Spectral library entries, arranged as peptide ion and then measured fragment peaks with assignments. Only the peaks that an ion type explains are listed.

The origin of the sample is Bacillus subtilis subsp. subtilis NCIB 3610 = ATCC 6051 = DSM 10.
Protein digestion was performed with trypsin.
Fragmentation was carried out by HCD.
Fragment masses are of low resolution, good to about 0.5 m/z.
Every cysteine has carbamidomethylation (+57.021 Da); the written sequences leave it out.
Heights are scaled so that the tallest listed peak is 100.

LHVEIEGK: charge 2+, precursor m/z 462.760
> 406.28 100.0 [y(7)++]
> 251.10 73.4 [b(2)]
> 674.24 61.3 [y(6)]
> 204.12 36.2 [y(2)]
> 446.27 21.6 [y(4)]
> 223.21 21.2 [a(2)]
> 575.27 20.7 [y(5)]
> 350.18 18.6 [b(3)]
> 479.20 17.5 [b(4)]
> 333.18 15.1 [y(3)]
> 675.29 14.7 [y(6) iso1]
Estimated confidence: very strong

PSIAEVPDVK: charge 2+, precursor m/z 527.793
> 458.21 100.0 [y(4)]
> 246.14 65.5 [y(2)]
> 757.24 43.1 [y(7)]
> 957.47 39.2 [y(9)]
> 298.25 33.9 [b(3)]
> 870.45 30.8 [y(8)]
> 369.11 24.8 [b(4)]
> 280.11 24.8 [b(3)-H2O]
> 498.17 22.2 [b(5)]
> 597.31 16.9 [b(6)]
> 557.21 14.7 [y(5)]
Estimated confidence: very strong